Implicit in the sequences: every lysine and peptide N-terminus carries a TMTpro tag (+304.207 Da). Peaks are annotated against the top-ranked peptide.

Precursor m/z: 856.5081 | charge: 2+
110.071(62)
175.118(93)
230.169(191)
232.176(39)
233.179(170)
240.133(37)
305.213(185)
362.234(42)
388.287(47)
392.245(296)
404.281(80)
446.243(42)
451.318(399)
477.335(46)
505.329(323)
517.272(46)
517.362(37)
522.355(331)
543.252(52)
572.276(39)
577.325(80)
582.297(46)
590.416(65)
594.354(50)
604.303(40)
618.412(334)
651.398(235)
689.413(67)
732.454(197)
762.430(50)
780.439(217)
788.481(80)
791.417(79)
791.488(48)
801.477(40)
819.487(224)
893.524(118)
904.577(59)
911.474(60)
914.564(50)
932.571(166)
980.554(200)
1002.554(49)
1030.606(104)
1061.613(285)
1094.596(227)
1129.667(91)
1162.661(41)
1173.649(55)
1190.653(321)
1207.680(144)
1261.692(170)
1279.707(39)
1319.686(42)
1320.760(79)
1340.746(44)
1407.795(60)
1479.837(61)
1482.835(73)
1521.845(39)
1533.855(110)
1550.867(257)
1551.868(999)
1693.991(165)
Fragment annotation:
451.318,y1 +K
522.355,y2 +A
651.398,y3 +E
780.439,y4 +E
893.524,y5 +L
980.554,y6 +S
1094.596,y7 +N
1207.680,y8 +L
1320.760,y9 +L
392.245,b1 +S
505.329,b2 +L
618.412,b3 +L
732.454,b4 +N
819.487,b5 +S
932.571,b6 +L
1061.613,b7 +E
1190.653,b8 +E
1261.692,b9 +A
762.430,y4-18
801.477,b5-18
914.564,b6-18
477.335,a2
590.416,a3
791.488,a5
904.577,a6
1162.661,a8
305.213,whole tag
Proposed sequence: SLLNSLEEAK
Confidence in the match: 99%
Formula: C63[13C]14H132N14[15N]4O24
Share of listed intensity explained: 57%
Bonds covered: 9 of 9
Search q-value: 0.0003
Source protein: Clusterin (Clu, Q06890)
Residues: 68-77
Taxon: Mus musculus

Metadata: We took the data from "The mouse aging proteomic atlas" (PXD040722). The sample was taken from Mus musculus. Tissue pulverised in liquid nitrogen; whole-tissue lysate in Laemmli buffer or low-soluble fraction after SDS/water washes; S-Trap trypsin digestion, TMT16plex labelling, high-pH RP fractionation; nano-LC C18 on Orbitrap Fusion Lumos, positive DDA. Experimental condition: strain: C57BL/6J; genotype: wild type; mixed in run: ages 6, 15, 24 and 30 months. Protease: trypsin. The instrument used was Orbitrap Fusion Lumos.